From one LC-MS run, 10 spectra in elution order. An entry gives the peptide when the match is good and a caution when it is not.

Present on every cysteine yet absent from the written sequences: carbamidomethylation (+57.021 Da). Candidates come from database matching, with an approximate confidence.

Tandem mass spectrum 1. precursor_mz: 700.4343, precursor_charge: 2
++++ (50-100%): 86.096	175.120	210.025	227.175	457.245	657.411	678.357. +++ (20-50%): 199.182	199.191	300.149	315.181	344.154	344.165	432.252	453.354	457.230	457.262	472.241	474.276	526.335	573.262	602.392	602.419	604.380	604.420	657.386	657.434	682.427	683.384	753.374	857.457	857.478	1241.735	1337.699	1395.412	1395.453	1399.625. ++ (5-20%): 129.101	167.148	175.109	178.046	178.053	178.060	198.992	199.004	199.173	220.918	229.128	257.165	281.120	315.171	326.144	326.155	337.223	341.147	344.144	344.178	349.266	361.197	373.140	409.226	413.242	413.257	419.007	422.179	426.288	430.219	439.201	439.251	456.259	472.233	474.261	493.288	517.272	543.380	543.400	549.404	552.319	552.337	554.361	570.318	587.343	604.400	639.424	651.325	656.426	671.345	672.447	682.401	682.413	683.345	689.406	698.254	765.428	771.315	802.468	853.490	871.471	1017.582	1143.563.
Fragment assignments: no assignments
Peptide candidates: no reliable match

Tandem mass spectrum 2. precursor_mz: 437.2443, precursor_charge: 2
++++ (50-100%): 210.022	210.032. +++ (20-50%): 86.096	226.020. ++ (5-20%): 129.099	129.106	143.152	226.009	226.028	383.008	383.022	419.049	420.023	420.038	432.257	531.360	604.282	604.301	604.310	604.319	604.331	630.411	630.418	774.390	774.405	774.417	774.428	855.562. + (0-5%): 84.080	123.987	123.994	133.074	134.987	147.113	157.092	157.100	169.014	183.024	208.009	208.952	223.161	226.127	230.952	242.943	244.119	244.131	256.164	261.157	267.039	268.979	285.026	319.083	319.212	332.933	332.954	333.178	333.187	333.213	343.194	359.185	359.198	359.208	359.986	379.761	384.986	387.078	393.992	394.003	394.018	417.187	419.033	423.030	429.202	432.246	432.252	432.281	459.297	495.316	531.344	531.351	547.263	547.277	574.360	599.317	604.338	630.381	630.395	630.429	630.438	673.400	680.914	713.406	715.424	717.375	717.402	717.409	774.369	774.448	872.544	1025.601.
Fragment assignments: 86.096 Imm-L/I, 157.100 b2, 333.187 y3, 359.198 y7++, 432.257 y4, 547.277 y5, 604.301 y6, 717.402 y7, 774.405 y8
Peptide candidates:
1) VGLGDVTGR | 0.90
Calculated mass: 872.4716 Da
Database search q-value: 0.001
Looks chimeric with: DKVVLATK, 2+, precursor 437.27. Ions: 147.113 y1, 244.131 b2, 343.194 b3, 432.281 y4, 531.351 y5, 630.418 y6

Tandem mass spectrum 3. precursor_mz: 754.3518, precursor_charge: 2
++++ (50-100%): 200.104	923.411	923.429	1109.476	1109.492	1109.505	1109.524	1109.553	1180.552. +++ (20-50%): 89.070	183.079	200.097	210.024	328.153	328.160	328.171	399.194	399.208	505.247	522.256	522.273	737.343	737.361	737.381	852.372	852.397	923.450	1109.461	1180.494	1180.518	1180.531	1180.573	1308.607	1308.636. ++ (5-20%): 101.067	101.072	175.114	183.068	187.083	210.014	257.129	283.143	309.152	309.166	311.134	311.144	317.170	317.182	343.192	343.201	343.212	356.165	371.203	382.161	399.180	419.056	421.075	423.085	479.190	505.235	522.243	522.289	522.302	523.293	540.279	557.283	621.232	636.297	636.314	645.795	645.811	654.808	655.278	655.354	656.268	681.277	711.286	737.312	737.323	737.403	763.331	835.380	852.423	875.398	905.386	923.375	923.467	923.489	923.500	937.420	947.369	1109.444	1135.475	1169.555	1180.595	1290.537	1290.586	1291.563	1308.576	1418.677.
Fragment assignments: 101.072 Imm-Q, 183.079 b2-NH3, 200.104 b2, 311.134 b3-NH3, 328.160 b3, 371.203 a4, 399.194 b4, 505.235 y4-NH3, 522.273 y4, 636.314 y5, 645.795 y11-H2O++, 654.808 y11++, 737.361 y6, 852.397 y7, 923.429 y8, 1109.505 y9, 1180.531 y10, 1290.586 y11-H2O, 1291.563 y11-NH3, 1308.607 y11, 1418.677 y12-H2O
Peptide candidates:
1) AQQAWADTNPYSR | 0.99
Calculated mass: 1506.6852 Da
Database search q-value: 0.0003

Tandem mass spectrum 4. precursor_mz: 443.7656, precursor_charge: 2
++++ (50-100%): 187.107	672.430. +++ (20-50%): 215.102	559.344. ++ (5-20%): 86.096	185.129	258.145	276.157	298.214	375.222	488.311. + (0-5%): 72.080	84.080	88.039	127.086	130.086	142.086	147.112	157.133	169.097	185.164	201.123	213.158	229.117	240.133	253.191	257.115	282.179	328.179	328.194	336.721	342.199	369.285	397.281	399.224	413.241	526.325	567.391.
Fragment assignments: 72.080 Imm-V, 84.080 Imm-K-NH3, 86.096 Imm-L/I, 88.039 a1, 130.086 y1-NH3, 147.112 y1, 157.133 internal LA-CO, 185.129 internal LA, 185.164 internal VL-CO, 187.107 a2, 201.123 internal VE-CO, 213.158 internal VL, 215.102 b2, 229.117 internal VE, 258.145 y2-H2O, 276.157 y2, 298.214 internal LAI, 336.721 y6++, 375.222 y3, 397.281 internal VLAI, 399.224 b4, 413.241 internal AIVE, 488.311 y4, 559.344 y5, 672.430 y6
Peptide candidates:
1) DVLAIVEK | 0.99
Calculated mass: 885.5171 Da
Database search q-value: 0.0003

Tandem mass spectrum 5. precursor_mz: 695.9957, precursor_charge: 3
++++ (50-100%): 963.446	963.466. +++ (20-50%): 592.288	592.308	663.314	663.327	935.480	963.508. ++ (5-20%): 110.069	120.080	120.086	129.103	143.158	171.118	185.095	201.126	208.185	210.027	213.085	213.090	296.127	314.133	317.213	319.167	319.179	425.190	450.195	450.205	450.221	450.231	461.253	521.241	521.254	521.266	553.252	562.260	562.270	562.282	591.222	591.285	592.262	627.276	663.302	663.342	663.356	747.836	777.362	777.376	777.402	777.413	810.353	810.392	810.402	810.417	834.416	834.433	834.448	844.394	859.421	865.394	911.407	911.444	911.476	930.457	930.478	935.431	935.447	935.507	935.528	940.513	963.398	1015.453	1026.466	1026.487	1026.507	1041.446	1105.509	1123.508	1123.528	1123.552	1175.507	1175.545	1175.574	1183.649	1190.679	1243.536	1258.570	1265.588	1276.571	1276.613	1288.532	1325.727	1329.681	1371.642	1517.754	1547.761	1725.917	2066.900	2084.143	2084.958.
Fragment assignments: 120.080 Imm-F, 314.133 internal PDT, 319.167 y3, 450.205 y4, 521.254 y5, 553.252 y11-H2O++, 562.260 y11++, 592.288 y6, 663.327 y7, 747.836 b14++, 777.402 b7, 810.392 y8, 834.416 b8, 911.444 y9, 963.446 b9, 1026.466 y10, 1105.509 y11-H2O, 1123.528 y11, 1175.545 b11, 1258.570 b12-H2O, 1276.571 b12
Peptide candidates:
1) SVVRGYDGEPDTFAAAMGSR | 0.99
Calculated mass: 2084.9586 Da
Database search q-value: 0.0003

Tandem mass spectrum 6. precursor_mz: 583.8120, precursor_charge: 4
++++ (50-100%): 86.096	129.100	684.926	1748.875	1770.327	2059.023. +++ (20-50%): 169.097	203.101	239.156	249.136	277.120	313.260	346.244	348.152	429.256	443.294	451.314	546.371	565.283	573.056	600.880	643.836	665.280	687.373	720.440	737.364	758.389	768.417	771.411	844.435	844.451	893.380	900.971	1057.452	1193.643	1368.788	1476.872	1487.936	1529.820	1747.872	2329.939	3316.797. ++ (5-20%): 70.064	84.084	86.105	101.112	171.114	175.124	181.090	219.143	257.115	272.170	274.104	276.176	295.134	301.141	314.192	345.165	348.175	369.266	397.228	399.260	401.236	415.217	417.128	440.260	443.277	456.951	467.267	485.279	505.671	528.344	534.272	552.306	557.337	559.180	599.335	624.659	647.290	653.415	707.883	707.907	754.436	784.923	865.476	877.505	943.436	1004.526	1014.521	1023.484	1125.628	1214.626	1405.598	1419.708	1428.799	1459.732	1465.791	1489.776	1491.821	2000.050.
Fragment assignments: 70.064 Imm-P, 86.096 Imm-L/I, 346.244 y3, 443.277 y8-NH3++, 456.951 y13+++, 528.344 y5-H2O, 546.371 y5, 600.880 y11++, 665.280 b6, 684.926 y13++, 720.440 y14++, 893.380 b8
Peptide candidates:
1) MFEEAGVEAPANLADLKTVAKK | 0.60

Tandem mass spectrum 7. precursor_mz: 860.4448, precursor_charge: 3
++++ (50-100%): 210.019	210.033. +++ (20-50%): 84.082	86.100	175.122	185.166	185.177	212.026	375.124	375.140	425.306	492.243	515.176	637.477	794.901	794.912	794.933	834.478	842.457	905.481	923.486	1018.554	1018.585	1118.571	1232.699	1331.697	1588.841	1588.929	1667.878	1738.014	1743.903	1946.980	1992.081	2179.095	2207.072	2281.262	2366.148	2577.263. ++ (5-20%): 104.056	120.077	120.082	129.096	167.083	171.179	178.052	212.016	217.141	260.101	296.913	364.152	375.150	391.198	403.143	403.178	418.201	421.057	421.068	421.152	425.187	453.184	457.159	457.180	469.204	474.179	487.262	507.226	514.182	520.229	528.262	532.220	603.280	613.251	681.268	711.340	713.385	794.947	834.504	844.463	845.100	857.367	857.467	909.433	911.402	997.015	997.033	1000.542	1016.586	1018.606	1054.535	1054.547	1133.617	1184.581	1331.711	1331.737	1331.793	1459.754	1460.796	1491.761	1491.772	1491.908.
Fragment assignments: 84.082 Imm-K-NH3, 104.056 Imm-M, 120.082 Imm-F, 185.166 a2, 794.912 y14++, 844.463 y15++, 905.481 y8, 923.486 y17++, 997.015 y18++, 1000.542 y9-H2O, 1018.585 y9, 1054.535 y19++, 1118.571 y20++, 1133.617 y10, 1331.737 y12, 1491.761 y13, 1588.841 y14
Peptide candidates:
1) VIMQDFTGVPCVVDLATMREAVK | 0.99
Calculated mass: 2578.2957 Da
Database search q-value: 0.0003

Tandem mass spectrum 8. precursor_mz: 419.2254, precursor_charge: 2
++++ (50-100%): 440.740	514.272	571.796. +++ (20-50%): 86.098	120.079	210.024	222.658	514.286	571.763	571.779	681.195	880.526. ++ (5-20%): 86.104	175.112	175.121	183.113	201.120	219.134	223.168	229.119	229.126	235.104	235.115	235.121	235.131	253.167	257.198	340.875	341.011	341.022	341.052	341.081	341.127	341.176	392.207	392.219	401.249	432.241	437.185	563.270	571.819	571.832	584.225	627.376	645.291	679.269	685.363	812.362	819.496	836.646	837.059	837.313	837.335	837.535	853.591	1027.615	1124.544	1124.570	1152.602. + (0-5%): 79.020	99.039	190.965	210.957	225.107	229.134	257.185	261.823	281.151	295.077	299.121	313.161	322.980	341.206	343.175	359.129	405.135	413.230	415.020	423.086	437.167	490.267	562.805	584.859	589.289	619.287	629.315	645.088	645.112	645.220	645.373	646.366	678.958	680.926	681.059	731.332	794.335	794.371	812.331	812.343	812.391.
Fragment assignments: no assignments
Peptide candidates: none found

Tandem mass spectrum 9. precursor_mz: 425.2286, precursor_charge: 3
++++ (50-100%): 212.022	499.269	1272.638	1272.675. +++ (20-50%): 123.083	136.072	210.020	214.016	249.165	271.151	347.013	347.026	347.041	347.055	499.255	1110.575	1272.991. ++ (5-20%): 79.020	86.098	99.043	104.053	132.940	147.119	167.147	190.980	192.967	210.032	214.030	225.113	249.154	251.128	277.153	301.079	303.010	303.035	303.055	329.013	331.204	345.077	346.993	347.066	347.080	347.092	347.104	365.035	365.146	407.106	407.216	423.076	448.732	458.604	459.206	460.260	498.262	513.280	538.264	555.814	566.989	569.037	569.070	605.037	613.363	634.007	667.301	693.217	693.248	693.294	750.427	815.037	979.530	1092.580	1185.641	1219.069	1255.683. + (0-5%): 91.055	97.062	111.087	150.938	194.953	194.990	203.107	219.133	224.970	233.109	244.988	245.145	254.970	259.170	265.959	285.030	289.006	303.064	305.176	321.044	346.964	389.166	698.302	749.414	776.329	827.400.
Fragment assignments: 86.098 Imm-L/I, 136.072 Imm-Y, 249.154 a2, 277.153 b2, 448.732 y7++, 460.260 y3, 499.269 y8++, 555.814 y9++, 749.414 y6-H2O, 1092.580 y9-H2O, 1110.575 y9
Peptide candidates:
1) YLTEHGIERR | 0.90
Calculated mass: 1272.6575 Da
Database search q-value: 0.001

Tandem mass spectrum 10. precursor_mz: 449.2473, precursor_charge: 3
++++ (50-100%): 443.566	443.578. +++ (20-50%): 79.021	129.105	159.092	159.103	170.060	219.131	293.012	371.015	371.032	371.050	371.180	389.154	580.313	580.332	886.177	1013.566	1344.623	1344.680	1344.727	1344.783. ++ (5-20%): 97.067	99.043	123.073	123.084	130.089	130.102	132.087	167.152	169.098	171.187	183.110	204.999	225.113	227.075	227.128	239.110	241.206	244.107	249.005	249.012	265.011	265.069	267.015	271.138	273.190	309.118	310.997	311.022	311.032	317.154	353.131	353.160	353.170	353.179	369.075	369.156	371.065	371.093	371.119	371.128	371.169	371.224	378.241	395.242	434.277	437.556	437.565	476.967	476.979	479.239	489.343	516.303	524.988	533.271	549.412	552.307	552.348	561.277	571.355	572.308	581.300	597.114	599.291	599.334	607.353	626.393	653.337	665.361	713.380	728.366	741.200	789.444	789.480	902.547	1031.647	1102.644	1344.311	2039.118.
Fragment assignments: 129.105 y1-H2O, 130.089 y1-NH3, 159.092 Imm-W, 244.107 b2, 395.242 y6++, 443.566 parent-NH3+++, 489.343 y4, 516.303 y8++, 580.332 y10++, 626.393 y5, 789.480 y6, 902.547 y7, 1013.566 y8-H2O, 1102.644 y9
Peptide candidates:
1) WGAEIYHTLKK | 0.99
Calculated mass: 1344.7190 Da
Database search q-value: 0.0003

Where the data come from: Biological source: Streptomyces globisporus. Sample details: strain: M1 (rhizosphere isolate); material: mycelium (intracellular proteins); time: 3 days; extract: tryptic/Lys-C peptides of TCA-precipitated protein. Digestion was done with trypsin. Measured on TripleTOF 5600.